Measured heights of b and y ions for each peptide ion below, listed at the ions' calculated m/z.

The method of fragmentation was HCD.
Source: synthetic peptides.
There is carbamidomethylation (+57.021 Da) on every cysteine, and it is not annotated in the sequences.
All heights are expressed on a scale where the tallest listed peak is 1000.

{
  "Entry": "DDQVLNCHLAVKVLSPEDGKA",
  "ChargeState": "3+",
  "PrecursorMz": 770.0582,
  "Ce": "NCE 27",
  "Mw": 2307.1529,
  "mz": [218.150, 231.061, 275.171, 359.120, 390.198, 458.188, 522.290, 571.272, 571.824, 583.767, 607.343, 616.294, 663.885, 685.315, 697.348, 703.326, 732.414, 746.882, 803.424, 812.430, 816.410, 846.941, 869.451, 915.478, 925.993, 959.988, 975.527, 1017.502, 1039.557, 1043.573, 1046.012, 1095.489, 1166.526, 1213.679, 1265.594],
  "intensity": [60, 220, 210, 790, 90, 390, 130, 80, 20, 20, 50, 290, 30, 40, 40, 310, 130, 210, 100, 140, 240, 70, 510, 150, 1000, 60, 410, 120, 60, 100, 30, 50, 50, 50, 100],
  "ann": ["y(2)", "b(2)", "y(3)", "b(3)", "y(4)", "b(4)", "y(10)++", "b(5)", "y(11)++", "b(10)++", "y(12)++", "y(6)", "y(13)++", "b(6)", "b(12)++", "y(7)", "y(14)++", "b(13)++", "b(14)++", "y(15)++", "y(8)", "b(15)++", "y(16)++", "y(9)", "y(17)++", "b(17)++", "y(18)++", "b(18)++", "y(19)++", "y(10)", "b(19)++", "b(9)", "b(10)", "y(12)", "b(11)"]
}

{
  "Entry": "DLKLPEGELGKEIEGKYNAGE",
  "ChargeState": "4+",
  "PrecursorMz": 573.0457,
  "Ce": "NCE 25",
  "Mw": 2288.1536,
  "mz": [148.060, 205.082, 229.118, 276.119, 284.179, 348.700, 357.213, 377.211, 441.732, 469.909, 470.297, 498.274, 567.350, 607.295, 619.307, 644.990, 647.817, 655.354, 672.021, 687.688, 695.700, 696.393, 704.359, 711.896, 714.707, 738.342, 753.414, 768.881, 776.417, 797.391, 867.384, 882.457, 910.439],
  "intensity": [1000, 480, 299, 65, 39, 195, 91, 39, 169, 91, 338, 52, 91, 130, 52, 91, 714, 260, 195, 636, 169, 442, 805, 312, 325, 312, 143, 117, 208, 377, 104, 260, 78],
  "ann": ["y(1)", "y(2)", "b(2)", "y(3)", "b(5)++", "b(6)++", "b(3)", "b(7)++", "b(8)++", "y(13)+++", "b(4)", "b(9)++", "b(5)", "y(17)+++", "y(11)++", "y(18)+++", "y(12)++", "b(12)++", "b(18)+++", "y(19)+++", "b(19)+++", "b(6)", "y(13)++", "b(13)++", "b(20)+++", "y(7)", "b(7)", "y(14)++", "b(14)++", "y(15)++", "y(8)", "b(8)", "y(17)++"]
}

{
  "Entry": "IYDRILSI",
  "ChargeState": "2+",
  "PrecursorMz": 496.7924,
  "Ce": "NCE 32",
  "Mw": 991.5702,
  "mz": [132.102, 219.134, 277.155, 548.283, 601.403, 661.367, 716.430, 774.451, 861.483, 879.493],
  "intensity": [210, 470, 70, 160, 100, 280, 760, 340, 220, 1000],
  "ann": ["y(1)", "y(2)", "b(2)", "b(4)", "y(5)", "b(5)", "y(6)", "b(6)", "b(7)", "y(7)"]
}

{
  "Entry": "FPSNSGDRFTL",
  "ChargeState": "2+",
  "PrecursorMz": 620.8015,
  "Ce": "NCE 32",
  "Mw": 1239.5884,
  "mz": [132.102, 233.150, 245.128, 332.160, 431.196, 446.203, 533.235, 536.319, 547.267, 555.254, 651.346, 705.284, 708.367, 795.400, 861.385, 909.442, 996.474, 1008.453, 1093.527],
  "intensity": [60, 60, 140, 60, 40, 20, 20, 90, 820, 50, 40, 10, 200, 260, 30, 350, 1000, 20, 210],
  "ann": ["y(1)", "y(2)", "b(2)", "b(3)", "b(8)++", "b(4)", "b(5)", "y(4)", "y(10)++", "b(10)++", "y(5)", "b(7)", "y(6)", "y(7)", "b(8)", "y(8)", "y(9)", "b(9)", "y(10)"]
}

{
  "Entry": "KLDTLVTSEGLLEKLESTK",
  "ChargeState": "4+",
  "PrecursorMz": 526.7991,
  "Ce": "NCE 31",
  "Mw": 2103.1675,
  "mz": [147.113, 248.160, 335.193, 357.213, 386.234, 458.261, 464.235, 474.274, 478.928, 530.816, 559.327, 571.345, 577.319, 623.848, 659.365, 667.364, 670.413, 700.388, 705.414, 717.888, 767.422, 771.461, 834.457, 947.541, 1117.646],
  "intensity": [140, 40, 100, 80, 60, 180, 70, 120, 30, 40, 470, 930, 120, 330, 50, 750, 320, 120, 140, 1000, 100, 60, 210, 230, 80],
  "ann": ["y(1)", "y(2)", "y(3)", "b(3)", "b(7)++", "b(4)", "y(4)", "y(8)++", "y(13)+++", "y(9)++", "y(10)++", "b(5)", "y(5)", "y(11)++", "y(18)+++", "y(12)++", "b(6)", "b(13)++", "y(6)", "y(13)++", "y(14)++", "b(7)", "y(7)", "y(8)", "y(10)"]
}

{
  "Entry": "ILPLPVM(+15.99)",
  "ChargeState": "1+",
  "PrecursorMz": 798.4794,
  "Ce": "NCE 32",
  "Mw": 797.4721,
  "mz": [166.053, 227.175, 265.122, 324.228, 362.174, 475.258, 572.311, 685.395],
  "intensity": [200, 90, 70, 130, 1000, 30, 270, 30],
  "ann": ["y(1)", "b(2)", "y(2)", "b(3)", "y(3)", "y(4)", "y(5)", "y(6)"]
}

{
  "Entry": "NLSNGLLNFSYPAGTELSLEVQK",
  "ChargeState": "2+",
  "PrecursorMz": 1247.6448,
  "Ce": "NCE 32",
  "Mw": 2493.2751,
  "mz": [147.113, 228.134, 275.171, 315.166, 374.240, 486.231, 503.282, 599.315, 616.366, 636.346, 703.398, 712.399, 816.483, 945.525, 973.510, 1046.573, 1060.542, 1103.594, 1174.631, 1223.605, 1271.684, 1434.747, 1521.780, 1668.848, 1782.891, 1895.975],
  "intensity": [30, 180, 70, 50, 110, 120, 140, 140, 100, 20, 190, 80, 130, 70, 90, 40, 20, 140, 60, 20, 1000, 190, 220, 120, 130, 70],
  "ann": ["y(1)", "b(2)", "y(2)", "b(3)", "y(3)", "b(5)", "y(4)", "b(6)", "y(5)", "y(12)++", "y(6)", "b(7)", "y(7)", "y(8)", "b(9)", "y(9)", "b(10)", "y(10)", "y(11)", "b(11)", "y(12)", "y(13)", "y(14)", "y(15)", "y(16)", "y(17)"]
}

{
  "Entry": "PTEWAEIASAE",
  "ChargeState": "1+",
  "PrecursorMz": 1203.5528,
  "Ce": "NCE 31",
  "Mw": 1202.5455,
  "mz": [199.108, 328.150, 514.230, 585.267, 714.309, 827.393, 898.430],
  "intensity": [130, 570, 380, 510, 1000, 280, 210],
  "ann": ["b(2)", "b(3)", "b(4)", "b(5)", "b(6)", "b(7)", "b(8)"]
}